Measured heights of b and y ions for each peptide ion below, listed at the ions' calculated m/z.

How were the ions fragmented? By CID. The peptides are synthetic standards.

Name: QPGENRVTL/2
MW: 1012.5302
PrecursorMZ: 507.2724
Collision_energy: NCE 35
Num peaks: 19
226.119 4 b2
233.150 100 y2
283.140 14 b3
301.685 1 y5^2
332.218 9 y3
366.206 3 y6^2
391.201 7 b7^2
394.717 21 y7^2
441.725 70 b8^2
443.243 8 y8^2
488.319 42 y4
526.226 3 b5
602.362 23 y5
682.327 1 b6
731.405 1 y6
781.395 7 b7
788.426 6 y7
882.443 5 b8
885.479 10 y8

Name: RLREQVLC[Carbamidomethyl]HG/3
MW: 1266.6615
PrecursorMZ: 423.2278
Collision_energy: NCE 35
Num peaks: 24
187.068 1 y3^2
213.098 13 y2
243.610 1 y4^2
270.192 3 b2
278.172 4 b4^2
293.144 1 y5^2
342.201 3 b5^2
357.174 1 y6^2
373.129 5 y3
391.735 6 b6^2
426.294 1 b3
448.277 28 b7^2
486.213 7 y4
499.745 2 y8^2
528.293 100 b8^2
555.336 2 b4
556.287 5 y9^2
585.281 3 y5
596.822 2 b9^2
713.340 1 y6
782.463 1 b6
842.383 1 y7
895.547 1 b7
998.484 1 y8

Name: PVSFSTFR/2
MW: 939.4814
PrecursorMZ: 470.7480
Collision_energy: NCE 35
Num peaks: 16
175.119 1 y1
197.128 17 b2
284.160 5 b3
322.187 1 y2
329.171 1 y5^2
372.687 1 y6^2
422.222 1 y7^2
423.235 3 y3
431.229 2 b4
510.267 10 y4
518.261 1 b5
619.309 1 b6
657.336 10 y5
744.367 100 y6
766.377 1 b7
843.436 7 y7

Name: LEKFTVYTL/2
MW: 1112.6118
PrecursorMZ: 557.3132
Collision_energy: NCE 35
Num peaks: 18
233.150 49 y2
243.134 23 b2
310.176 1 b5^2
371.229 15 b3
396.213 61 y3
441.242 3 b7^2
491.766 63 b8^2
495.281 12 y4
500.771 4 y8^2
518.297 7 b4
596.329 7 y5
619.345 25 b5
718.413 100 b6
743.397 16 y6
871.492 63 y7
881.477 85 b7
982.524 32 b8
1000.535 5 y8

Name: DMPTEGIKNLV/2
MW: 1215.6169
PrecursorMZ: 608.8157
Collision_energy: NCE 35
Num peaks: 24
231.170 1 y2
247.075 3 b2
322.211 1 y6^2
344.127 2 b3
345.213 2 y3
436.713 2 b8^2
437.256 1 y8^2
445.175 1 b4
473.308 16 y4
485.782 100 y9^2
493.734 9 b9^2
550.276 46 b10^2
574.218 3 b5
586.392 4 y5
631.239 1 b6
643.414 7 y6
744.323 15 b7
772.456 4 y7
872.418 8 b8
873.504 5 y8
970.557 13 y9
986.461 11 b9
1099.545 6 b10
1101.597 1 y10

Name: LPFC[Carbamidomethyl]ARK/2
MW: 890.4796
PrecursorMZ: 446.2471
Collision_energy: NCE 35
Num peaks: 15
147.113 1 y1
211.144 4 b2
267.644 1 y4^2
303.214 1 y2
341.179 18 y5^2
358.213 2 b3
373.194 3 b6^2
374.251 4 y3
389.705 100 y6^2
518.243 1 b4
534.282 9 y4
589.280 1 b5
681.350 21 y5
745.381 3 b6
778.403 6 y6

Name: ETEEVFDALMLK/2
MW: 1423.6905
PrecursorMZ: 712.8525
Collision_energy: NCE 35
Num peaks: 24
231.098 1 b2
260.197 7 y2
360.140 1 b3
391.237 18 y3
419.231 1 y7^2
489.183 4 b4
504.321 12 y4
533.286 2 y9^2
575.359 10 y5
588.251 12 b5
597.807 3 y10^2
648.331 7 y11^2
690.385 38 y6
735.320 4 b6
837.454 100 y7
850.346 3 b7
921.384 3 b8
936.522 25 y8
1034.468 6 b9
1065.565 8 y9
1165.508 5 b10
1194.608 7 y10
1278.592 6 b11
1295.655 1 y11

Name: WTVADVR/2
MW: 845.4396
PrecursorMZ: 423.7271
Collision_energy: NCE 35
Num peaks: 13
175.119 10 y1
274.187 77 y2
280.164 1 y5^2
288.134 53 b2
330.687 1 y6^2
387.203 5 b3
389.214 6 y3
458.240 3 b4
460.251 29 y4
559.320 100 y5
573.267 40 b5
660.367 13 y6
672.335 1 b6

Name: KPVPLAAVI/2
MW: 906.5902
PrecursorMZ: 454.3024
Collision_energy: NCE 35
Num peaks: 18
132.102 5 y1
226.155 2 b2
231.170 9 y2
268.184 1 b5^2
302.207 2 y3
325.223 11 b3
339.221 15 b7^2
373.245 1 y4
388.755 100 b8^2
422.276 1 b4
486.329 1 y5
535.360 1 b5
583.381 8 y6
606.397 5 b6
677.434 37 b7
682.450 2 y7
776.503 62 b8
779.503 1 y8

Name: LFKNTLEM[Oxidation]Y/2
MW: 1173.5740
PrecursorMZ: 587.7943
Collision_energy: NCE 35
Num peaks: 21
182.081 6 y1
252.152 1 b4^2
261.160 25 b2
329.117 54 y2
359.218 1 b6^2
389.255 9 b3
423.740 4 b7^2
457.718 5 y7^2
458.159 36 y3
497.257 50 b8^2
503.298 10 b4
531.252 10 y8^2
571.243 23 y4
604.345 17 b5
672.291 7 y5
717.429 62 b6
786.334 40 y6
846.472 67 b7
914.429 100 y7
993.507 21 b8
1061.497 12 y8

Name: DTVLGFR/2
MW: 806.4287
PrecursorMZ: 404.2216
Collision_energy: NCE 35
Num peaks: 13
175.119 3 y1
217.082 26 b2
246.650 1 y4^2
316.150 35 b3
322.187 6 y2
346.708 1 y6^2
379.209 95 y3
429.234 48 b4
486.256 4 b5
492.293 100 y4
591.361 51 y5
633.324 1 b6
692.409 1 y6